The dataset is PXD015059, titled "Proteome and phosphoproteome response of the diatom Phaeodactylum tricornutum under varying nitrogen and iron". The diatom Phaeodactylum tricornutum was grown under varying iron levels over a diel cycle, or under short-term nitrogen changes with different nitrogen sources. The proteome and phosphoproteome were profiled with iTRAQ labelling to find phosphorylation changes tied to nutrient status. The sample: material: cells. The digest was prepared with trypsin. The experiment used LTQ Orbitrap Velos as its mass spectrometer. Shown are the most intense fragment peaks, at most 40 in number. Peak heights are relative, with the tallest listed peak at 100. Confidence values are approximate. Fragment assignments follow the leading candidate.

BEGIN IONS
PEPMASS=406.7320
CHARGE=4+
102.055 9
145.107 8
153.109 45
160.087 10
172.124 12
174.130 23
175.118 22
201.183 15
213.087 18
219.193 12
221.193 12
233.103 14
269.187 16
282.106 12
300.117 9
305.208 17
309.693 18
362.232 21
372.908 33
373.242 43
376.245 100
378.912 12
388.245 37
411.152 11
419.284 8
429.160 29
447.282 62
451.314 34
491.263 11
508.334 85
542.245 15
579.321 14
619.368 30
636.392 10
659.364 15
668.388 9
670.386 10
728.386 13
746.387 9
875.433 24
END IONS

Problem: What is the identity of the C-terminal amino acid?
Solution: Lysine, i.e. K.

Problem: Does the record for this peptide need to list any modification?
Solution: Yes. What should be reported: an iTRAQ 8-plex tag on the N-terminus and an iTRAQ 8-plex tag on K10.

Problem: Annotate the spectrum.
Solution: immonium E = 102.055, PD internal = 213.087, PDS-H2O internal = 282.106, PDS internal = 300.117, cleaved tag = 305.208, b_1 = 376.245, a_2 = 419.284, PDSE internal = 429.160, b_2 = 447.282, y_1 = 451.314, y_2 = 508.334, y_3-NH3 = 619.368, y_3 = 636.392, b_4 = 659.364, b_5-H2O = 728.386, b_5 = 746.387, b_6 = 875.433

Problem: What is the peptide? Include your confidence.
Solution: [iTRAQ8plex]-AAPDSELQGK[iTRAQ8plex] (prob. 0.99)

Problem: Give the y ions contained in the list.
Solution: y1, y2 and y3.

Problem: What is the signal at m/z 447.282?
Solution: m/z 447.282 is due to b_2, that is, the first 2 residues (AA), charge 1+.

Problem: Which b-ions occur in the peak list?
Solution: b1, b2, b4, b5 and b6.